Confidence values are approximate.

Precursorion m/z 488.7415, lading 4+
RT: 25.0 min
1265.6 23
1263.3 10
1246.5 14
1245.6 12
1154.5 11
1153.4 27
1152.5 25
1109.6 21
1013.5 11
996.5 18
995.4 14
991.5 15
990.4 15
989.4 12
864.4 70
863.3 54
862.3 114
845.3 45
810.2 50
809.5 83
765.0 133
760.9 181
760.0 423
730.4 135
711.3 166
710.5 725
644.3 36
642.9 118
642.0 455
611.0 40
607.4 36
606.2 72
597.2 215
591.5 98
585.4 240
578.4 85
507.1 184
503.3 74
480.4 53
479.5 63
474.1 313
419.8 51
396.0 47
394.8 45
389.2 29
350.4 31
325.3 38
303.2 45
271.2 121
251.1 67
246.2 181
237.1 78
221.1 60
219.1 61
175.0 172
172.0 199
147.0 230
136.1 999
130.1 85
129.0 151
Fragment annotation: {"y1 +R": 175.0, "y2 +Q": 303.2, "y4 +SI": 503.3, "y5 +C": 606.2, "y9^2+": 585.4, "y10^2+ +L": 642.0, "y11^2+ +H": 710.5, "y12^2+ +V": 760.0, "y13^2+ +V": 809.5, "y14^3+ +N": 578.4, "y15^3+ +G": 597.2, "b2 +YG": 221.1, "y9-NH3": 1152.5, "y10-NH3": 1265.6, "b8^2+ or y11^3+": 474.1, "y12^3+ or b13-H2O^3+": 507.1, "imm(Y)": 136.1, "y5 isotope": 607.4}
Leading candidate: YGNVVHLYERDCSIQR - almost certain
Calculated mass: 1950.9370 Da
Cleavages seen: 11 of 15
Protein's organism: Xenopus laevis
Precursor neutral mass: 1950.937 Da
Order not fixed by the main ion series: Y8-D11, S13-I14

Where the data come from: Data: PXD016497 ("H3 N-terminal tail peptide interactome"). The specimen is from Xenopus laevis. Conditions of this sample: material: egg extract; extract: biotinylated H3.3 N-terminal tail peptide pull-down, streptavidin beads. The enzyme used for digestion was trypsin. Acquired on Orbitrap Fusion with HCD. Fragment m/z values are accurate only to about 0.5.